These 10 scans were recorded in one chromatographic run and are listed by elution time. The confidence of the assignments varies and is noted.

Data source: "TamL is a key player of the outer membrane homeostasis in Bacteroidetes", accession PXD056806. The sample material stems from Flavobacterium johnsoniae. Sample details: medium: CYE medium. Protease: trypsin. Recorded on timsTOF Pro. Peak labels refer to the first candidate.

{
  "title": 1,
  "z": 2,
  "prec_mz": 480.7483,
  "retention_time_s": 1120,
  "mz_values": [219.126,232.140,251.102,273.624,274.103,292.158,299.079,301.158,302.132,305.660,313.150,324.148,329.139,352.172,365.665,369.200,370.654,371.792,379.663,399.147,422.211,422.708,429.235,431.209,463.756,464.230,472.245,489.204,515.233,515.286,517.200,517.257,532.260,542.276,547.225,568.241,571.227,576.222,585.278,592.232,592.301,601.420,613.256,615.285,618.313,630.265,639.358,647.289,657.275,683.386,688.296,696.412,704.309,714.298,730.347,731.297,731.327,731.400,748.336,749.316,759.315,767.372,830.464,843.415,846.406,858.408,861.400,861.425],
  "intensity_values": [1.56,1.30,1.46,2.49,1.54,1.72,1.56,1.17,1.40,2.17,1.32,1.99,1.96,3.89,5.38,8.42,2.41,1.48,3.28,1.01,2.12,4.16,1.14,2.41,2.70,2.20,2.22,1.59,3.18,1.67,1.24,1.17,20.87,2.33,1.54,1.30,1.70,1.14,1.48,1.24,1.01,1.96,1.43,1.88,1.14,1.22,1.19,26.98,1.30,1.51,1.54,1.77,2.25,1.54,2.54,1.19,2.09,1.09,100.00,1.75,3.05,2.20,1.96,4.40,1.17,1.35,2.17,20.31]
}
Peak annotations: 232.140 y2, 324.148 y5++, 352.172 y3-NH3, 365.665 y6-H2O++, 369.200 y3, 422.211 y7-H2O++, 429.235 b4, 431.209 y7++, 515.233 y4-NH3, 517.200 TDYH internal, 532.260 y4, 592.301 b5, 630.265 y5-NH3, 647.289 y5, 731.297 y6-NH3, 748.336 y6, 843.415 y7-H2O, 861.425 y7
Best match: VLTDYHGR - almost certain
Formula: C42H65N13O13
Monoisotopic mass: 959.4825 Da
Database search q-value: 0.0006

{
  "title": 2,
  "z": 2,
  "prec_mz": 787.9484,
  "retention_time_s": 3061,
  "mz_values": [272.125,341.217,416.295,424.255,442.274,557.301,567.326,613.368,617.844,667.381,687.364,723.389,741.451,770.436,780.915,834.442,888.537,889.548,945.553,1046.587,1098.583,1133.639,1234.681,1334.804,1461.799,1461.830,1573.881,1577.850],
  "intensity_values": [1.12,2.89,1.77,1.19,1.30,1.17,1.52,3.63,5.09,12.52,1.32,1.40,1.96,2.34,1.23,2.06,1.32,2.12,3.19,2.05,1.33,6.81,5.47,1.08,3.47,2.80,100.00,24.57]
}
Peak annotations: 341.217 b3, 424.255 b4-H2O, 442.274 b4, 567.326 y10++, 613.368 y5, 617.844 y11++, 667.381 y12++, 687.364 b7, 741.451 y6, 834.442 b8, 888.537 y7, 945.553 y8, 1046.587 y9, 1133.639 y10, 1234.681 y11, 1461.799 y13
Best match: IQVTSTGFKPIVQ[Deamidated]R - highly likely
Formula: C71H119N19O21
Monoisotopic mass: 1573.8828 Da
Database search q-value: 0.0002
Protein's organism: Flavobacterium johnsoniae

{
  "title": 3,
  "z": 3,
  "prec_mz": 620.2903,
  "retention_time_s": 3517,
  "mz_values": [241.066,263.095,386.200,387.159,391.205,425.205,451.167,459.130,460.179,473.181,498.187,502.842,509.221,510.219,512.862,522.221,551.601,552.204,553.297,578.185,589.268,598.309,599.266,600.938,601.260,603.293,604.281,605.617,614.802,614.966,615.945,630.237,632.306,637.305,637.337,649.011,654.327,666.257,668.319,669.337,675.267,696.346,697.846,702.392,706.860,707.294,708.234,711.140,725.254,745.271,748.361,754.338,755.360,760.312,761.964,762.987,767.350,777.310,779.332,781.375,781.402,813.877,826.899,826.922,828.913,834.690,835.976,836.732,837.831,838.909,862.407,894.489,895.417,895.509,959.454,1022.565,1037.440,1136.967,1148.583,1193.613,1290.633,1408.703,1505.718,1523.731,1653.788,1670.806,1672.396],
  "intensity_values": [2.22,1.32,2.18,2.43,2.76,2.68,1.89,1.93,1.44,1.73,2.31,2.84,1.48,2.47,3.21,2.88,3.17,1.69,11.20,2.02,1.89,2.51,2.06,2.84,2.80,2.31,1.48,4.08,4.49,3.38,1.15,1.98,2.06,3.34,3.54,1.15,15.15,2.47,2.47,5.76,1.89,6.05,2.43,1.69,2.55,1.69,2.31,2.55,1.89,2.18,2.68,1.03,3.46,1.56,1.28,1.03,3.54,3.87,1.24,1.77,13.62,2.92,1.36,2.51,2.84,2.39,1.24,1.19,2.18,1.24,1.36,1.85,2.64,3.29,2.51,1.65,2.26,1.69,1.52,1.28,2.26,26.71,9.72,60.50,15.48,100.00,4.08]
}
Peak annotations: 387.159 TNGN internal, 391.205 y6++, 425.205 y3, 451.167 b4, 522.221 DKYD internal, 552.204 b5, 553.297 y4, 654.327 y11++, 666.257 b6, 668.319 y5, 696.346 y12-NH3++, 781.402 y6, 826.899 y14-H2O++, 894.489 y7, 1022.565 y8, 1193.613 y10, 1290.633 y11-NH3, 1408.703 y12, 1505.718 y13-H2O, 1523.731 y13, 1653.788 y14-NH3, 1670.806 y14
Best match: GMFDTNGNQILDKYDK - almost certain
Formula: C80H123N21O28S
Monoisotopic mass: 1857.8567 Da
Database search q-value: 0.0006
Protein's organism: Flavobacterium johnsoniae

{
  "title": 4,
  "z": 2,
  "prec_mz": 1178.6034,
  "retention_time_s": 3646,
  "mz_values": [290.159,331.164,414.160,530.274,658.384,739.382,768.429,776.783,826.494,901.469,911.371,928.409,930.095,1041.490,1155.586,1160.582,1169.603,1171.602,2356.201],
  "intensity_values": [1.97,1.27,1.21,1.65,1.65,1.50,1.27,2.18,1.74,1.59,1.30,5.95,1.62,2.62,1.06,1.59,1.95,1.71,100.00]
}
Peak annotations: 530.274 b5, 658.384 b6, 901.469 b8, 911.371 y9-NH3, 928.409 y9, 1041.490 y10, 1169.603 precursor-H2O++, 2356.201 precursor
Best match: SLSELKNESTIIIPNDPTN[Deamidated]GGR - about even / SLSELKNESTIIIPN[Deamidated]DPTNGGR - less likely
The peaks do not settle the modification site.

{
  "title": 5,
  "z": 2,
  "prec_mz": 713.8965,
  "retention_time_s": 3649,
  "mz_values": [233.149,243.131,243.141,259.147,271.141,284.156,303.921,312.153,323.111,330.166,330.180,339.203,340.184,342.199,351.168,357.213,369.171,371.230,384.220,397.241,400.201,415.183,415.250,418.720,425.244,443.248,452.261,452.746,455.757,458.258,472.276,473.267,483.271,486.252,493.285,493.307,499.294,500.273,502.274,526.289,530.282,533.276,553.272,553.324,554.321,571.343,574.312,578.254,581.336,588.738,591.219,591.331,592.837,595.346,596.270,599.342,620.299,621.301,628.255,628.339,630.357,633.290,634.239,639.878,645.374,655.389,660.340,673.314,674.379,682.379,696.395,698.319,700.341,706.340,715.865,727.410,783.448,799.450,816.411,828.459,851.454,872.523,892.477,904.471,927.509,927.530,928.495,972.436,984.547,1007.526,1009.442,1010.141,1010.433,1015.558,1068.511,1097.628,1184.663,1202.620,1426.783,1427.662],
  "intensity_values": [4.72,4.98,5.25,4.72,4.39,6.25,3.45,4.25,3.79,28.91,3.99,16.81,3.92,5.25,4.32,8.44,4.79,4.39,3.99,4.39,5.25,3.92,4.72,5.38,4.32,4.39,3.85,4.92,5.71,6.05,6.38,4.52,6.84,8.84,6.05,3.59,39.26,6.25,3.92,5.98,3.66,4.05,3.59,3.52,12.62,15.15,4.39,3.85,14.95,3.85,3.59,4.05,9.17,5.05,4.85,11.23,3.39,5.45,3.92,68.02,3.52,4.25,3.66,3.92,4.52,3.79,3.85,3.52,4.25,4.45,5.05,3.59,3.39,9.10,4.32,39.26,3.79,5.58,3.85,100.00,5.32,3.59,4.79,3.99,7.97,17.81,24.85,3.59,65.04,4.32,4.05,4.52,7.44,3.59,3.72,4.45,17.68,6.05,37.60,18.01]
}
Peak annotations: 243.131 b2, 312.153 b3-H2O, 330.166 b3, 357.213 SLGV internal, 371.230 LGVT internal, 425.244 b4-H2O, 443.248 b4, 455.757 y8-NH3++, 472.276 a5, 499.294 y4, 500.273 b5, 571.343 a6, 581.336 b6-H2O, 592.837 y11++, 599.342 b6, 628.339 y5, 682.379 b7-H2O, 727.410 y6, 799.450 b8, 828.459 y7, 927.530 y8, 928.495 b9, 984.547 y9, 1007.526 b10-H2O, 1097.628 y10, 1184.663 y11, 1426.783 precursor
Best match: IESLGVTVEPNLR - almost certain
Formula: C62H107N17O21
Monoisotopic mass: 1425.7827 Da
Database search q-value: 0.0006
Protein's organism: Flavobacterium johnsoniae

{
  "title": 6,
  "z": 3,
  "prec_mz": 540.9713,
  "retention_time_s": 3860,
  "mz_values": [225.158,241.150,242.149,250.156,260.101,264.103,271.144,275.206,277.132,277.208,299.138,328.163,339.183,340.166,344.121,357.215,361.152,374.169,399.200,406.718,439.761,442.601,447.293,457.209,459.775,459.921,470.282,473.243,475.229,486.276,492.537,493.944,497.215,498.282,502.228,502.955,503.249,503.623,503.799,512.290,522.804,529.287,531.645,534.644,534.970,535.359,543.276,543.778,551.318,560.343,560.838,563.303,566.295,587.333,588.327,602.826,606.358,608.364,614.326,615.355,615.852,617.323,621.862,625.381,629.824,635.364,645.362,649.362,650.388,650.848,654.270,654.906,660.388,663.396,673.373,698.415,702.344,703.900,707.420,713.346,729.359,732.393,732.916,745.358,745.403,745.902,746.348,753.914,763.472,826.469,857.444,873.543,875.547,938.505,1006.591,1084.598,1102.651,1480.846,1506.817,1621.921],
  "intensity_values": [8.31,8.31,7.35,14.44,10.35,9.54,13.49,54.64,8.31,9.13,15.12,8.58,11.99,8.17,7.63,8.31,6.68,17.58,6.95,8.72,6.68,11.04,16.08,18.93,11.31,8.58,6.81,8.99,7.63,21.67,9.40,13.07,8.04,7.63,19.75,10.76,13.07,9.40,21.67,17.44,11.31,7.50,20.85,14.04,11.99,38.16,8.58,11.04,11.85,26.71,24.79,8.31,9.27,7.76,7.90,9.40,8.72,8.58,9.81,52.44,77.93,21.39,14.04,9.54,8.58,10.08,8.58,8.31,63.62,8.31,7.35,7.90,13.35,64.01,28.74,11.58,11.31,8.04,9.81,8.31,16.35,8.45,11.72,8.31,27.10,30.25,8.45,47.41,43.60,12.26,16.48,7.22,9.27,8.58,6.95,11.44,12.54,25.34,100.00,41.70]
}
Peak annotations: 260.101 b3-H2O, 275.206 y2, 357.215 IDK internal, 502.228 b5, 502.955 y12+++, 503.799 y8++, 534.970 precursor-H2O+++, 535.359 y4, 543.778 b10++, 560.343 y9++, 615.852 y10++, 617.323 b11++, 650.388 y5, 663.396 y11-H2O++, 763.472 y6, 873.543 y7-H2O, 1006.591 y8, 1102.651 y9-NH3
Best match: GGYLQ[Ammonia-loss]IDKLDFIKK - more likely than not

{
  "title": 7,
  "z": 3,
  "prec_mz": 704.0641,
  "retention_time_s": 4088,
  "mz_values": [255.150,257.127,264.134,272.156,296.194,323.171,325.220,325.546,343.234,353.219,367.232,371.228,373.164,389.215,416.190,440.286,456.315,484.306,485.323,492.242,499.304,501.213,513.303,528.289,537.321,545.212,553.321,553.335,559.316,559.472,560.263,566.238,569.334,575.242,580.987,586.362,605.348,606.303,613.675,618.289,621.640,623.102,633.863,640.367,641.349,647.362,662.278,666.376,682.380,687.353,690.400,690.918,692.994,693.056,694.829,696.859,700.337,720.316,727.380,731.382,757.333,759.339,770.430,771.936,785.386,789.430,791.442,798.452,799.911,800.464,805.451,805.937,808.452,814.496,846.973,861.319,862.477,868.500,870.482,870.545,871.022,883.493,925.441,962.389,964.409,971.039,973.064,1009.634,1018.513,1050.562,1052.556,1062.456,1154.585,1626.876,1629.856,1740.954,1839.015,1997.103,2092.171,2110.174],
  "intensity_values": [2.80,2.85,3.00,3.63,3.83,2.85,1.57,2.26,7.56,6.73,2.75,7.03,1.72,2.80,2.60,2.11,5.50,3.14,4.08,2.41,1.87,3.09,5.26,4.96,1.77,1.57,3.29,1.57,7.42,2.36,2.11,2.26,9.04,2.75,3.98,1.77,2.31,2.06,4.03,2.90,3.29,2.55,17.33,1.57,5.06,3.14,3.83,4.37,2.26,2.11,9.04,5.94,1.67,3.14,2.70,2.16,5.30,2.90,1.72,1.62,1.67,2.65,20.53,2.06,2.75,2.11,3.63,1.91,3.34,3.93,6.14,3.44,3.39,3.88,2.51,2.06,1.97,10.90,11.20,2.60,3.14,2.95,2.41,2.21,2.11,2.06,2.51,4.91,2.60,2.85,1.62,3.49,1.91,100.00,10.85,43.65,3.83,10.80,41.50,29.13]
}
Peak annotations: 272.156 b3, 343.234 a4, 353.219 b4-H2O, 371.228 b4, 456.315 a5, 484.306 b5, 553.335 b6-H2O, 569.334 y6-NH3, 586.362 y6, 613.675 y17+++, 633.863 y12++, 647.362 y18+++, 690.400 y13++, 731.382 b7, 770.430 y14++, 868.500 y9, 870.482 y16++, 1626.876 y15, 1839.015 y17, 1997.103 y19, 2110.174 precursor
Best match: LGTVISC[Carbamidomethyl]IELRPGQGAVIAR - highly likely
Formula: C91H160N28O27S
Monoisotopic mass: 2109.1728 Da
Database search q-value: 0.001
Protein's organism: Flavobacterium johnsoniae

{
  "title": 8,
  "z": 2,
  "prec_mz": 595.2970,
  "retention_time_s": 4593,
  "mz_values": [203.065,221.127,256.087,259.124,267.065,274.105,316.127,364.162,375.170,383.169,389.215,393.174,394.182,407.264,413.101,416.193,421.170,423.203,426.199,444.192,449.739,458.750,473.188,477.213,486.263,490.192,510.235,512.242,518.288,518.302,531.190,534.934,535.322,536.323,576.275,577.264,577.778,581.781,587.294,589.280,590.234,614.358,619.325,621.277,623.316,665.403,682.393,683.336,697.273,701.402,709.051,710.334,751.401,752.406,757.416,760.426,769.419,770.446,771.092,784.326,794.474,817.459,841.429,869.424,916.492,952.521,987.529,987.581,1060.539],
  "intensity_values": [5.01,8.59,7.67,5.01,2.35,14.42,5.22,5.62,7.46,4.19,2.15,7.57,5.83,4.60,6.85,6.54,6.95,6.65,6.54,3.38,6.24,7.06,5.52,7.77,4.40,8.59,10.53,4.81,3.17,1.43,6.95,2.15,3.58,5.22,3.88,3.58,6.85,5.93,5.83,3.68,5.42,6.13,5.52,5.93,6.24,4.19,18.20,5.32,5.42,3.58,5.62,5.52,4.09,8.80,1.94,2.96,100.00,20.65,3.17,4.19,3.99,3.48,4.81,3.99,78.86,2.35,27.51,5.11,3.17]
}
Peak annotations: 203.065 b2, 274.105 b3, 389.215 FQL internal, 393.174 a4, 407.264 y3, 421.170 b4, 449.739 y7-H2O++, 458.750 y7++, 490.192 b5-H2O, 510.235 FSFQ internal, 518.302 y4-NH3, 535.322 y4, 682.393 y5, 751.401 y6-H2O, 752.406 y6-NH3, 769.419 y6, 916.492 y7, 987.529 y8
Best match: DSAFSFQLFK - almost certain
Formula: C57H80N12O16
Monoisotopic mass: 1188.5815 Da
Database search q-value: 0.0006
Protein's organism: Flavobacterium johnsoniae

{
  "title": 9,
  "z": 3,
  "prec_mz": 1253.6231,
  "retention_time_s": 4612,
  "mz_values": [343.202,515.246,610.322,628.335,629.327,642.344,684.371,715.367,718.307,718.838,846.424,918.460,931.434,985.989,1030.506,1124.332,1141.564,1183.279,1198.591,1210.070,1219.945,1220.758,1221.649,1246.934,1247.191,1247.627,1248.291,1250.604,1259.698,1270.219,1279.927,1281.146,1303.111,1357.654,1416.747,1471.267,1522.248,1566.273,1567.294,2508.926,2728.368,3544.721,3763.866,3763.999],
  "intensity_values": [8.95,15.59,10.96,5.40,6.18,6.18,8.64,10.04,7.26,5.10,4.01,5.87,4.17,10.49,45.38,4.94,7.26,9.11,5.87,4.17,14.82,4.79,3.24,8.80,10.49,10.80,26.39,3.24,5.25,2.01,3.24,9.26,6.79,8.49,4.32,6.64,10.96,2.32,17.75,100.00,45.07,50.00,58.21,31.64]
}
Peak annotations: 343.202 b3, 515.246 b5, 610.322 b6-H2O, 628.335 b6, 715.367 b7, 931.434 b9, 1030.506 b10, 1198.591 b12, 1247.627 precursor-NH3+++, 1522.248 y28++, 2728.368 y25
Best match: TIQGDISSEVPATFLQNHPNATFVLDQSAASELTR via the M+1 peak - less likely / TIQGDISSEVPATFLQNHPN[Deamidated]ATFVLDQSAASELTR - less likely / TIQGDISSEVPATFLQN[Deamidated]HPNATFVLDQSAASELTR - less likely
A deamidated peptide is hard to tell from a heavier isotope of the unmodified one.

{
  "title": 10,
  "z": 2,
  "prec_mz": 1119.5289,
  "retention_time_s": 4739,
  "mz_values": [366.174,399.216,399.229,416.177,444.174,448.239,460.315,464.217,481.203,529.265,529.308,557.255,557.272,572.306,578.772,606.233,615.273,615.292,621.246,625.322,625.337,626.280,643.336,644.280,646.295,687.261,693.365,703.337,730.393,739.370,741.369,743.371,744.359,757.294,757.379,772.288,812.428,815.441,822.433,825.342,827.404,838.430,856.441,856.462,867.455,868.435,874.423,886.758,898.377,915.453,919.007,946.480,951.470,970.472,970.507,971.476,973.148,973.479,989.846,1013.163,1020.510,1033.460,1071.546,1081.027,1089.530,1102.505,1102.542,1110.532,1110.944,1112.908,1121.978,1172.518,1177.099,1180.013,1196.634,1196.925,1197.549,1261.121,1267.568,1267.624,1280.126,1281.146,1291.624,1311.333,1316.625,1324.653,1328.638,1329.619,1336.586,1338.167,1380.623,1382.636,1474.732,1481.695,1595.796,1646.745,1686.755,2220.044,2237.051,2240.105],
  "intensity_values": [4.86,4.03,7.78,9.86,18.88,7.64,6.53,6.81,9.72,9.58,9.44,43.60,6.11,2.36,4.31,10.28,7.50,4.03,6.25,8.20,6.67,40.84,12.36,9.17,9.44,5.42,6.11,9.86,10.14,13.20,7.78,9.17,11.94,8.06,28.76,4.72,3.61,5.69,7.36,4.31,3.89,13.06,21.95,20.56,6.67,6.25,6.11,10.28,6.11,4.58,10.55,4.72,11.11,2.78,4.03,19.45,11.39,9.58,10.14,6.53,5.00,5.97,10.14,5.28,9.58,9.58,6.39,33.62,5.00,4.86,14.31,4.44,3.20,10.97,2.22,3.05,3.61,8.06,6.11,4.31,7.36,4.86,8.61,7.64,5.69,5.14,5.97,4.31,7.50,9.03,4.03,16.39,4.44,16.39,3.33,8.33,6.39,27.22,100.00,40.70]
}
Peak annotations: 416.177 a5, 444.174 b5, 460.315 y4, 529.265 a6, 557.255 b6, 626.280 b7-H2O, 644.280 b7, 739.370 b8-H2O, 757.379 b8, 838.430 b9-H2O, 856.441 b9, 971.476 b10, 1110.532 precursor-H2O++, 1267.568 y11, 1382.636 y12, 1481.695 y13
Best match: DGGDVISLVN[Deamidated]PDDYEGMTVLK - highly likely
Formula: C96H152N22O37S
Monoisotopic mass: 2237.0409 Da
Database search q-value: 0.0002
Protein's organism: Flavobacterium johnsoniae